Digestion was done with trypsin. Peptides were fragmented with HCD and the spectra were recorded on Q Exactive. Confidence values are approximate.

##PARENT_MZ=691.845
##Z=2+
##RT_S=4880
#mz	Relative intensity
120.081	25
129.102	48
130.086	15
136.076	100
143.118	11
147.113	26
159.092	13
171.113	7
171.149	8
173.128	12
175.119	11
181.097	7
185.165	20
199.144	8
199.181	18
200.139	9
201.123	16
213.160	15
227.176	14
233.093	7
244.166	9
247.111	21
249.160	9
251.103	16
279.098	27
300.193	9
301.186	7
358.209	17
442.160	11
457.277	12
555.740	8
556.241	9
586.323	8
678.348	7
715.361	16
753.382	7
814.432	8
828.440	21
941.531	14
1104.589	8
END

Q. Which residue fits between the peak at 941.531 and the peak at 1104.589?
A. Gap: 163.058 | Match: tyrosine (Y) | Residue mass: 163.063

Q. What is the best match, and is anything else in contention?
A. {"YDYLIEEVGGPK": 0.99}

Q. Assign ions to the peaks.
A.
136.076: imm(Y)
129.102: y1-H2O
279.098: b2
147.113: y1
828.440: y8
199.181: int(LI-CO)
358.209: y4
251.103: a2
715.361: y7
130.086: y1-NH3
227.176: int(LI)
941.531: y9
457.277: y5
442.160: b3
244.166: y2
586.323: y6
1104.589: y10
301.186: y3